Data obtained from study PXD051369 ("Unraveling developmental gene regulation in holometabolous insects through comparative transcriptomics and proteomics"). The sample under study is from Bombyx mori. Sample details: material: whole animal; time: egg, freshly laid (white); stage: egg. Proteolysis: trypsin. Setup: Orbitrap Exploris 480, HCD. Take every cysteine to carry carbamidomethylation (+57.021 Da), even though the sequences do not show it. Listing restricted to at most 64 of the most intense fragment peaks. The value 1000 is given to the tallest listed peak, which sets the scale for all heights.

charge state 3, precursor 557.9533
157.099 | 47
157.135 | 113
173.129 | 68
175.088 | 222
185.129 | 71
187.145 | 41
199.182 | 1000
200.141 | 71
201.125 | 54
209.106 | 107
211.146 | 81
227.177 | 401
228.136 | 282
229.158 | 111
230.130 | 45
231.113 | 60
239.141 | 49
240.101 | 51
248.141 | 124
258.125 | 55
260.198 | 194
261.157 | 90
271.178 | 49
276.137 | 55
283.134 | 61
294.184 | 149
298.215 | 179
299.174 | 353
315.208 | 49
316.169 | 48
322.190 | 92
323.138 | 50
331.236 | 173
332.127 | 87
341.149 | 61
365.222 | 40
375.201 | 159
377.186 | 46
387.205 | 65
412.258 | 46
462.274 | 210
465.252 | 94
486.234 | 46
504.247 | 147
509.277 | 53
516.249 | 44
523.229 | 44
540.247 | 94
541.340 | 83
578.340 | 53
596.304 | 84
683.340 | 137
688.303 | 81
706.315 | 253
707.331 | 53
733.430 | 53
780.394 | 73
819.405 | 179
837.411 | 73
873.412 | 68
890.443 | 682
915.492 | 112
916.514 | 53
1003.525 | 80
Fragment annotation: 294.18 (y2) | 365.22 (y3) | 509.28 (y5) | 596.30 (y6) | 683.34 (y7) | 780.39 (y8) | 837.41 (y9) | 465.25 (b4) | 578.34 (b5) | 819.41 (y9-H2O) | 239.14 (b2-H2O) | 229.16 (a2)
Proposed sequence: [Acetyl]-TLAHLQEGPSSGSAFK (low)
Observed mass: 1670.838 Da